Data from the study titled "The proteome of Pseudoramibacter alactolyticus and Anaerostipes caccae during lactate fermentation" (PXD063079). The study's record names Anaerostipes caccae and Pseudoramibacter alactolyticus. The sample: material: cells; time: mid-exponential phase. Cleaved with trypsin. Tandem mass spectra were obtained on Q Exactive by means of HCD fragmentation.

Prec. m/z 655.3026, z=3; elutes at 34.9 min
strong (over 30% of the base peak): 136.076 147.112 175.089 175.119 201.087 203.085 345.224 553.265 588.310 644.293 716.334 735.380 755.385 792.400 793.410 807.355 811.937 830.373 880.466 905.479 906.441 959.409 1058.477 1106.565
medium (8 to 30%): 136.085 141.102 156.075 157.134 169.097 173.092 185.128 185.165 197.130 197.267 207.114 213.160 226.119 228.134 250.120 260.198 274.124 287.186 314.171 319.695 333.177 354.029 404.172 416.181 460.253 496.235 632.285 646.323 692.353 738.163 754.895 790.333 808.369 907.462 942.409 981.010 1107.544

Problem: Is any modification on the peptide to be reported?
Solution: No modifications to list.

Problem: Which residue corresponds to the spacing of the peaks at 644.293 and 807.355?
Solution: The interval measures 163.062 and matches tyrosine (Y), residue mass 163.063.

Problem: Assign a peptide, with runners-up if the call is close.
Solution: GDKDIDYVVENYGYGEK
Est. probability: 99%
Could also be: -

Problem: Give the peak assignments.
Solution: Imm-Y 136.08; y1+ 147.11; y3+ 333.18; b7++ 404.17; b4+ 416.18; y4+ 496.24; y5+ 553.27; b6+ 644.29; y6+ 716.33; b7-NH3+ 790.33; b7+ 807.36; y7+ 830.37; y8+ 959.41; y9+ 1058.48

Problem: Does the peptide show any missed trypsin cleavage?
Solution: 1 left uncut: after K3.

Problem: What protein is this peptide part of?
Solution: Tryptophan synthase beta chain (trpB, B0MDJ5, Anaerostipes caccae), residues 386 to 402.

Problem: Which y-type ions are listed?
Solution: y1, y3, y4, y5, y6, y7, y8 and y9.

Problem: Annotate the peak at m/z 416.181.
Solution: The ion observed at m/z 416.181 is b4+. It represents the first 4 residues (GDKD), charge 1+.